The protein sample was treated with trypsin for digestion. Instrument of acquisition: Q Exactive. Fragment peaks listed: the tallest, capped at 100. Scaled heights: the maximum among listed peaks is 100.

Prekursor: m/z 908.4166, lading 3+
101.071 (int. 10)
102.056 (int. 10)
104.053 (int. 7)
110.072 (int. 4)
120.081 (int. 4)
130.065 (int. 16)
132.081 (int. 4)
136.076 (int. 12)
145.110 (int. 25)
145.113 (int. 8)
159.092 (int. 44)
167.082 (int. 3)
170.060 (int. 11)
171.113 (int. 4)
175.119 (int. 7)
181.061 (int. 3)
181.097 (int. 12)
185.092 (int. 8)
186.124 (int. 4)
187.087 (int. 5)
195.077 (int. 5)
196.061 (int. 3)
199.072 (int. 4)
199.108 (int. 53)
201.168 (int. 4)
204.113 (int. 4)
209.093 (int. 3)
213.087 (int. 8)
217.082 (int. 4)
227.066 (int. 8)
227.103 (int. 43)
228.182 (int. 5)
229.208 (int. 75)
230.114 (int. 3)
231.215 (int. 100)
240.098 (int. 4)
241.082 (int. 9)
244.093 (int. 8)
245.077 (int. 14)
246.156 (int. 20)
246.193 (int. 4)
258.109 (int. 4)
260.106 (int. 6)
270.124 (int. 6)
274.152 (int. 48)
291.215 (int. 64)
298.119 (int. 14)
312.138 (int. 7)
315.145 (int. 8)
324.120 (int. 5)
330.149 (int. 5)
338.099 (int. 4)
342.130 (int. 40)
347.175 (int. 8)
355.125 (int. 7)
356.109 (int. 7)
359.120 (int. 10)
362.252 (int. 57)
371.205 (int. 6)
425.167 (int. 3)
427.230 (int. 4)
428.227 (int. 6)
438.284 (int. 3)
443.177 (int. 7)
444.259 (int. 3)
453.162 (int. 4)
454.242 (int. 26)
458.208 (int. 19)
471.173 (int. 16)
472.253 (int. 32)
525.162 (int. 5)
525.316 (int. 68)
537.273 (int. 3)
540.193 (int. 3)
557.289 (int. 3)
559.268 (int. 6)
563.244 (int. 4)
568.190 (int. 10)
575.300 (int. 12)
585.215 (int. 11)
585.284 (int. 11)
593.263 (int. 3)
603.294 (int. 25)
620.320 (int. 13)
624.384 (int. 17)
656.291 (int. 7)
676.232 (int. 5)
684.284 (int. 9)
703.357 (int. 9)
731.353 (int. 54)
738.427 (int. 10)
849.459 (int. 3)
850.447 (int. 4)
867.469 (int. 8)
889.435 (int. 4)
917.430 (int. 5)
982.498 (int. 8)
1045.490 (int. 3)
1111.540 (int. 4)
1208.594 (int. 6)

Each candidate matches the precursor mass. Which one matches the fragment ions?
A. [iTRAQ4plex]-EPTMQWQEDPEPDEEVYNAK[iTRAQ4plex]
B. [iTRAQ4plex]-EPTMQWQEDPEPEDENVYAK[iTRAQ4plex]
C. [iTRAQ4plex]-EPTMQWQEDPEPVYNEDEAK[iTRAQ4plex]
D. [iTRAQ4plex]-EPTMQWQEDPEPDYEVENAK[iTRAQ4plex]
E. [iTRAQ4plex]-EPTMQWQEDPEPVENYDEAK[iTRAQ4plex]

B; [iTRAQ4plex]-EPTMQWQEDPEPEDENVYAK[iTRAQ4plex]. b and y ions with a match: 13 for A, 16 for B, 11 for C, 11 for D and 11 for E.

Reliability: 0.99
Fragment annotation:
* 101.071 = Q immonium
* 102.056 = E immonium
* 104.053 = M immonium
* 136.076 = Y immonium
* 145.110 = cleaved tag
* 159.092 = W immonium
* 171.113 = PT-CO internal
* 181.097 = PT-H2O internal
* 185.092 = DP-CO internal
* 199.108 = PT internal
* 209.093 = PE-H2O internal
* 213.087 = DP internal
* 217.082 = ED-CO internal
* 227.066 = ED-H2O internal
* 227.103 = PE internal
* 230.114 = QE-CO internal
* 240.098 = QE-H2O internal
* 244.093 = EN internal
* 245.077 = ED internal
* 246.156 = a1
* 258.109 = QE internal
* 260.106 = MQ internal
* 274.152 = b1
* 291.215 = y1
* 312.138 = PTM-H2O internal
* 315.145 = QW internal
* 324.120 = EDP-H2O internal
* 330.149 = PTM internal
* 342.130 = EDP internal
* 359.120 = DEN internal
* 362.252 = y2
* 371.205 = b2
* 444.259 = a3
* 454.242 = b3-H2O
* 458.208 = PTMQ internal
* 471.173 = EDPE internal
* 472.253 = b3
* 525.316 = y3
* 575.300 = a4
* 585.215 = PEDEN internal
* 585.284 = b4-H2O
* 603.294 = b4
* 624.384 = y4
* 684.284 = PEDENV internal
* 703.357 = a5
* 731.353 = b5
* 738.427 = y5
* 849.459 = y6-H2O
* 850.447 = y6-NH3
* 867.469 = y6
* 889.435 = a6
* 917.430 = b6
* 982.498 = y7
* 1045.490 = b7
* 1111.540 = y8
* 1208.594 = y9